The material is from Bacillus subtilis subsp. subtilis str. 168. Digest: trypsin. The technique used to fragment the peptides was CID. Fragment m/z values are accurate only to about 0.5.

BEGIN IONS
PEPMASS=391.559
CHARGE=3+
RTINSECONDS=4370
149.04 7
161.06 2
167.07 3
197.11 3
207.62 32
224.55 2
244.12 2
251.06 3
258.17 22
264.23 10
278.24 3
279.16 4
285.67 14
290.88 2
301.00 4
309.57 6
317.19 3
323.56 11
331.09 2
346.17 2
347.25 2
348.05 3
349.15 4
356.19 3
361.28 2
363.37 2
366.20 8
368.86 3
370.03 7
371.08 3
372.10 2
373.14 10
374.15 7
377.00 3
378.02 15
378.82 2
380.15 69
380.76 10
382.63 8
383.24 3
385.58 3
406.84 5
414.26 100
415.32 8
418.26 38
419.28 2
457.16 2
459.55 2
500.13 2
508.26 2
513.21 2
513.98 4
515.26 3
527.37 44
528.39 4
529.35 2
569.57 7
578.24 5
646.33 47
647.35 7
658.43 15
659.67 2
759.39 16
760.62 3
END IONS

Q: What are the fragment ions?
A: {"317.19": "y3+ +GIK", "414.26": "y4+ +P", "207.62": "y4++", "527.37": "y5+ +L", "264.23": "y5++", "658.43": "y6+ +M", "378.02": "y7++ +P", "406.84": "y8++ +G", "361.28": "b3+ +RGF", "418.26": "b4+ +G", "515.26": "b5+ +P", "258.17": "b5++", "646.33": "b6+ +M", "323.56": "b6++", "759.39": "b7+ +L", "380.15": "b7++", "197.11": "b2-NH3+", "415.32": "y4+ iso1", "419.28": "b4+ iso1", "528.39": "y5+ iso1", "647.35": "b6+ iso1"}

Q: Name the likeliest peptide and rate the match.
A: {"RGFGPMLPGIK": "99%"}

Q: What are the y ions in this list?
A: y3, y4, y5, y6, y7 and y8.